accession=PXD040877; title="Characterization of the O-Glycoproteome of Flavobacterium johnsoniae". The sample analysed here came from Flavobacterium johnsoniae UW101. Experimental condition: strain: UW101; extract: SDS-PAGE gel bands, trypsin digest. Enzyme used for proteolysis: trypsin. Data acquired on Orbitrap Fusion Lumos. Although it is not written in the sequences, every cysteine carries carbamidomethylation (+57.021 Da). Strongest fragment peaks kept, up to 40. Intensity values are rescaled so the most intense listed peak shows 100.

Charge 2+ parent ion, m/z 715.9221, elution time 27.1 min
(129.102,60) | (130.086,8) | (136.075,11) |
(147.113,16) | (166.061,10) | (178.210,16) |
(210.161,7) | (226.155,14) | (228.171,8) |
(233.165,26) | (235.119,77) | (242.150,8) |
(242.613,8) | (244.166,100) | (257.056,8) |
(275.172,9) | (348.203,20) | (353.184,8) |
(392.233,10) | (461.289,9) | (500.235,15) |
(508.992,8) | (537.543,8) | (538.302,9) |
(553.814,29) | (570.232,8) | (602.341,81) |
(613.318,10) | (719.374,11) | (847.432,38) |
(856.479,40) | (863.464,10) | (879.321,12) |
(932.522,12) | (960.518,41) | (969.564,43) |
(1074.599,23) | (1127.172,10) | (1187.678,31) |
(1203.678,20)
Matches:
1) KVPHIIEEQIPK, 0.99
Molecular formula: C66H111N17O18; Explained intensity: 70%; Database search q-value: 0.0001; Measured neutral mass: 1429.830 Da; Order not fixed by the main ion series: K1-V2, I6-Q9
Ion assignments: 147.113 is y1, 244.166 is y2, 856.479 is y7, 969.564 is y8, 553.814 is y9^2, 1203.678 is y10, 602.341 is y10^2, 228.171 is b2, 1074.599 is b9, 1187.678 is b10, 129.102 is y1-H2O, 130.086 is y1-NH3, 226.155 is y2-H2O, 210.161 is b2-H2O, 235.119 is int. PH, 242.150 is int. QI, 348.203 is int. PHI, 461.289 is int. PHII, 500.235 is int. IEEQ, 719.374 is int. PHIIEE